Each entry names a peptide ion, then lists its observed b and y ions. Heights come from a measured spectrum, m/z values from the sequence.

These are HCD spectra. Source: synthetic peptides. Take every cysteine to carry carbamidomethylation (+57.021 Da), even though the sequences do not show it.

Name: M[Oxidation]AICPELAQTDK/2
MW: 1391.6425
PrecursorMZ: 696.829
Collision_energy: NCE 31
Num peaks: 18
147.113 3 y1
219.080 44 b2
262.140 4 y2
332.164 71 b3
363.187 8 y3
451.235 8 y8(2+)
491.246 10 y4
492.194 7 b4
531.250 10 y9(2+)
562.283 16 y5
675.367 12 y6
718.290 1 b6
804.410 6 y7
831.374 1 b7
901.463 100 y8
1061.493 71 y9
1174.577 19 y10
1245.614 4 y11

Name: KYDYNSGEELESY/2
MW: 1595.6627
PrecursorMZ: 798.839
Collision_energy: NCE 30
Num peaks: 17
182.081 68 y1
269.113 100 y2
292.166 3 b2
398.156 3 y3
407.193 7 b3
479.201 3 b8(2+)
543.722 9 b9(2+)
570.256 9 b4
600.264 4 b10(2+)
664.786 3 b11(2+)
684.299 7 b5
771.331 6 b6
828.352 6 b7
957.395 20 b8
1086.438 56 b9
1199.521 21 b10
1328.564 21 b11

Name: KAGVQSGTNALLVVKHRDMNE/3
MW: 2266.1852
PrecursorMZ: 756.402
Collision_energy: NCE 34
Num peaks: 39
148.060 16 y1
200.139 14 b2
257.161 9 b3
262.103 7 y2
356.229 19 b4
401.169 12 y6(2+)
422.220 16 b9(2+)
457.738 60 b10(2+)
465.217 16 y7(2+)
484.288 12 b5
514.280 14 b11(2+)
514.751 16 y8(2+)
564.285 14 y9(2+)
570.822 7 b12(2+)
571.320 7 b6
620.827 14 y10(2+)
628.341 5 b7
664.272 33 y5
677.369 7 y11(2+)
712.888 5 y12(2+)
729.389 9 b8
769.909 5 y13(2+)
801.331 100 y6
843.432 23 b9
848.944 9 y15(2+)
892.460 16 y16(2+)
914.469 67 b10
929.426 72 y7
956.489 14 y17(2+)
1006.023 5 y18(2+)
1027.553 44 b11
1028.494 81 y8
1034.534 16 y19(2+)
1070.052 14 y20(2+)
1127.563 51 y9
1140.637 19 b12
1239.706 5 b13
1240.647 30 y10
1338.774 2 b14

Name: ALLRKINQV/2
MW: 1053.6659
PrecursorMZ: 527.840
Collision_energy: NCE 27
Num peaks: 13
185.128 74 b2
246.145 42 y2
360.188 47 y3
405.271 23 b7(2+)
435.780 14 y7(2+)
454.314 23 b4
469.301 56 b8(2+)
492.322 19 y8(2+)
582.409 37 b5
695.493 81 b6
757.468 14 y6
809.536 100 b7
870.552 37 y7

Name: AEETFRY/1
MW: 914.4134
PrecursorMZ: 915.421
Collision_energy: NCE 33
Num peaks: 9
201.087 59 b2
330.130 45 b3
338.182 16 y2
431.177 57 b4
485.251 18 y3
578.246 11 b5
586.298 89 y4
715.341 100 y5
734.347 84 b6

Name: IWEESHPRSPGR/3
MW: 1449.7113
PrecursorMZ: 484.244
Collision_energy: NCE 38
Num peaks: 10
175.119 43 y1
300.171 5 b2
329.193 11 y3
335.193 18 y6(2+)
416.225 7 y4
447.239 26 y8(2+)
511.760 32 y9(2+)
561.770 4 b9(2+)
576.281 100 y10(2+)
669.321 75 y11(2+)

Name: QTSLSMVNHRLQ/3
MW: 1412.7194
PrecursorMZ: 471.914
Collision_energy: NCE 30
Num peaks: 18
147.076 16 y1
230.114 4 b2
260.160 5 y2
277.164 5 y4(2+)
334.185 12 y5(2+)
383.720 18 y6(2+)
416.262 13 y3
449.240 22 y7(2+)
492.756 100 y8(2+)
549.298 24 y9(2+)
553.320 24 y4
592.814 40 y10(2+)
634.332 3 b11(2+)
643.338 9 y11(2+)
667.363 54 y5
766.432 21 y6
897.472 5 y7
984.504 9 y8

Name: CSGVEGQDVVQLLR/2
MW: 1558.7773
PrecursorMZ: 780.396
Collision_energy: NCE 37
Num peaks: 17
175.119 29 y1
248.070 42 b2
288.203 13 y2
305.091 100 b3
401.287 13 y3
404.160 11 b4
529.346 22 y4
533.202 3 b5
628.414 25 y5
727.482 43 y6
842.509 29 y7
970.568 12 y8
1027.589 68 y9
1156.632 60 y10
1255.700 8 y11
1312.722 20 y12
1399.754 4 y13

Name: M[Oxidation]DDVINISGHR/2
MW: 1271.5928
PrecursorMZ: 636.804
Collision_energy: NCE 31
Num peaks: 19
175.119 30 y1
263.070 37 b2
312.178 5 y2
369.199 18 y3
378.097 67 b3
398.725 3 y7(2+)
448.259 2 y8(2+)
456.231 47 y4
477.165 40 b4
505.773 2 y9(2+)
569.315 26 y5
590.249 7 b5
683.358 100 y6
704.292 4 b6
796.442 90 y7
817.376 3 b7
895.511 23 y8
1010.538 22 y9
1125.565 11 y10

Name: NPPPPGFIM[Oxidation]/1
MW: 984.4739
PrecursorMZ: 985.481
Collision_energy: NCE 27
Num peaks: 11
166.053 1 y1
212.103 1 b2
279.137 1 y2
309.156 8 b3
406.208 2 b4
580.280 10 y5
677.333 28 y6
707.351 2 b7
774.385 100 y7
820.435 3 b8
871.438 31 y8

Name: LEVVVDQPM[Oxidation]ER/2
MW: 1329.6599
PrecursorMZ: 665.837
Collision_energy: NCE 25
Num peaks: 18
175.119 3 y1
243.134 100 b2
304.162 1 y2
342.202 80 b3
441.271 40 b4
445.705 7 y7(2+)
495.240 5 y8(2+)
540.339 10 b5
544.774 15 y9(2+)
548.250 38 y4
609.295 1 y10(2+)
655.366 3 b6
676.308 24 y5
783.425 3 b7
791.335 46 y6
890.404 50 y7
989.472 29 y8
1088.541 15 y9

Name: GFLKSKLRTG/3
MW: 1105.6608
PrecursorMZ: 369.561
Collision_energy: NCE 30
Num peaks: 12
205.097 10 b2
287.687 1 y5(2+)
331.203 6 y6(2+)
333.188 11 y3
387.747 1 b7(2+)
395.251 59 y7(2+)
446.272 31 y4
451.793 76 y8(2+)
525.327 5 y9(2+)
574.367 16 y5
661.399 100 y6
789.494 9 y7